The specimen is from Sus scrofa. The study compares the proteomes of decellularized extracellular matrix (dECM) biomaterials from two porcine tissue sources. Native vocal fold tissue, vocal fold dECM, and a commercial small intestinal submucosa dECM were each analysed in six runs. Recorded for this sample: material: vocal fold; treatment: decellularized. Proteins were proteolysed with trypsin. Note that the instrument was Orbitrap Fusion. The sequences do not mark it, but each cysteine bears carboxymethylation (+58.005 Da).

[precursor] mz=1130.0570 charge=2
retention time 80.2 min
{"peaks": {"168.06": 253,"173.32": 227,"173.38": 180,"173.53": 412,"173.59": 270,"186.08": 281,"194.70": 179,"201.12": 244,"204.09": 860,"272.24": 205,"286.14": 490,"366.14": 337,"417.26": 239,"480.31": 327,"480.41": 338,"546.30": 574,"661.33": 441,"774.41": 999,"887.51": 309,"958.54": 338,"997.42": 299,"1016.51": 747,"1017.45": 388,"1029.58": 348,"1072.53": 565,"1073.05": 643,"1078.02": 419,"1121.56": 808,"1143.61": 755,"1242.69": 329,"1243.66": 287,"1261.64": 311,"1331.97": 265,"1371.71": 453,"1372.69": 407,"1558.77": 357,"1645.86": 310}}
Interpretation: DLGLSESGEEVNAAILDEGGRK (0.99)
Modifications: none | Formula: C93H155N27O38 | Mass error: -1.4 ppm | Share of listed intensity explained: 48% | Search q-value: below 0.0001 | Order not shown by the fragments: L2-G3, L4-E9, G19-K22
Ions assigned:
774.41: y7
1121.56: p-NH3^2
1143.61: y11
546.30: y5
1072.53: y21^2
286.14: b3
1371.71: y13
661.33: y6
1017.45: b10
1029.58: y10
958.54: y9
1242.69: y12
887.51: y8
201.12: a2
417.26: y4